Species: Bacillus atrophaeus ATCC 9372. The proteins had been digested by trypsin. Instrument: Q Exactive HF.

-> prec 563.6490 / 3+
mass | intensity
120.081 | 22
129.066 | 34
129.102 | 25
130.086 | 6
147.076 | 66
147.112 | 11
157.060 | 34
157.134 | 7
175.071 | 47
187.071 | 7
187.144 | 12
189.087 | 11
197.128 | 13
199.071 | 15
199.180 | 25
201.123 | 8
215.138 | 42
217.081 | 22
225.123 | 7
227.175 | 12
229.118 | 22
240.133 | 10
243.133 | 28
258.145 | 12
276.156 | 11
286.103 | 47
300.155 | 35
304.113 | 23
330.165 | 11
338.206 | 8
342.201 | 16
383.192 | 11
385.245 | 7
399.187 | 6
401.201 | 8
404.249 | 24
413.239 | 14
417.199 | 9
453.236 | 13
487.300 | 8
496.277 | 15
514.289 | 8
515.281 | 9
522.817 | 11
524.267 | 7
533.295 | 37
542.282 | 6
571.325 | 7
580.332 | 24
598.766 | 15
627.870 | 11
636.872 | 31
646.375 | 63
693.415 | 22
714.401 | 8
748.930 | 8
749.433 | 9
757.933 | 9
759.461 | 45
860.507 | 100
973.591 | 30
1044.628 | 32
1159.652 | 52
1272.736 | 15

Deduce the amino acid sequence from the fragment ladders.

The precursor is at m/z 563.6490, its charge is 3+, and its neutral mass is 1687.925 Da.

The y series goes from the C-terminus, and its starting value is water plus a proton (19.018):
y1 147.112: +128.094 = K
y2 276.156: +129.044 = E
y3 404.249: +128.093 = K
y4 533.295: +129.046 = E
y5 646.375: +113.080 = L/I
y6 759.461: +113.086 = L/I
y7 860.507: +101.046 = T
y8 973.591: +113.084 = L/I
y9 1044.628: +71.037 = A
y10 1159.652: +115.024 = D
y11 1272.736: +113.084 = L/I
MH+ minus the last y ion: 416.20 = an unresolved gap

b ions, from the N-terminus, starting at a proton (1.007):
b2 175.071: +174.064 = tentatively S + S
b3 304.113: +129.042 = E
b4 417.199: +113.086 = L/I

Partial sequence: [gap 174.064]ELLDALTLLEKEK. Mass does not tell L from I, so L stands for either.

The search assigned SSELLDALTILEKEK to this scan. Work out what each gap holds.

SS weighs 174.064, for the gap of 174.064.
Its calculated mass is 1687.924 Da, and the precursor gives 1687.925.

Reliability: 99%
What each peak is:
| m/z | ion |
|---|---|
| 147.112 | y1 |
| 276.156 | y2 |
| 404.249 | y3 |
| 533.295 | y4 |
| 646.375 | y5 |
| 759.461 | y6 |
| 860.507 | y7 |
| 973.591 | y8 |
| 487.300 | y8++ |
| 1044.628 | y9 |
| 522.817 | y9++ |
| 1159.652 | y10 |
| 580.332 | y10++ |
| 1272.736 | y11 |
| 636.872 | y11++ |
| 693.415 | y12++ |
| 757.933 | y13++ |
| 175.071 | b2 |
| 304.113 | b3 |
| 417.199 | b4 |
| 129.102 | y1-H2O |
| 130.086 | y1-NH3 |
| 258.145 | y2-H2O |
| 515.281 | y4-H2O |
| 571.325 | y10-H2O++ |
| 627.870 | y11-H2O++ |
| 748.930 | y13-H2O++ |
| 157.060 | b2-H2O |
| 286.103 | b3-H2O |
| 399.187 | b4-H2O |
| 147.076 | a2 |
| 187.071 | int DA |
| 187.144 | int LT-CO |
| 189.087 | int SE-CO |
| 197.128 | int LT-H2O |
| 199.071 | int SE-H2O |
| 199.180 | int LL-CO |
| 201.123 | int LD-CO |
| 215.138 | int LT |
| 217.081 | int SE |
| 225.123 | int EL-H2O |
| 227.175 | int LL |
| 229.118 | int LD |
| 243.133 | int EL |
| 300.155 | int LDA |
| 330.165 | int SEL |
| 342.201 | int LLD |
| 401.201 | int DALT |
| 413.239 | int LLDA |
| 749.433 | y13-H2O++ isotope |